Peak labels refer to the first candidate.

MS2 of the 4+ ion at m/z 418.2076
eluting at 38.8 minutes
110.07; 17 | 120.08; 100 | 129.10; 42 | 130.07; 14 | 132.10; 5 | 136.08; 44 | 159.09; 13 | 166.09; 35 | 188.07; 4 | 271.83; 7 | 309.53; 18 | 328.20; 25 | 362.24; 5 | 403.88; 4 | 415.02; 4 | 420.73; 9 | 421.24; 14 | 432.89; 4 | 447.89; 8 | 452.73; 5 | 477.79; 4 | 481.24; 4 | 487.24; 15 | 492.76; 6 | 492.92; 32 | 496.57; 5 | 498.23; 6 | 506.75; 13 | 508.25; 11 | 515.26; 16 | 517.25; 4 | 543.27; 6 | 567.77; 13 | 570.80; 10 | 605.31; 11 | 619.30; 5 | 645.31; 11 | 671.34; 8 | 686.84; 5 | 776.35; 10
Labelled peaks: y1 +F at 166.09 | b4 at 498.23 | b8^2 at 506.75 | b9^2 +K at 570.80 | b11^2 +SN at 671.34 | b11^3 at 447.89 | b10-H2O^2 at 605.31 | imm. F at 120.08 | imm. Y at 136.08 | imm. W at 159.09
Suggested sequence: PREDRATWKSNYF (90%)
Elemental formula: C75H108N22O22
Calculated monoisotopic mass: 1668.8009 Da
Intensity explained: 43%
Cleavages seen: 5 of 12
Order not fixed by the main ion series: P1-D4, R5-W8, S10-N11

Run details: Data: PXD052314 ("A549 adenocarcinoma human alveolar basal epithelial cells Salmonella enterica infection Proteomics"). Species in the dataset: Escherichia coli and Homo sapiens. Protease: none. MS2 spectra: HCD, acquired on Orbitrap Exploris 480.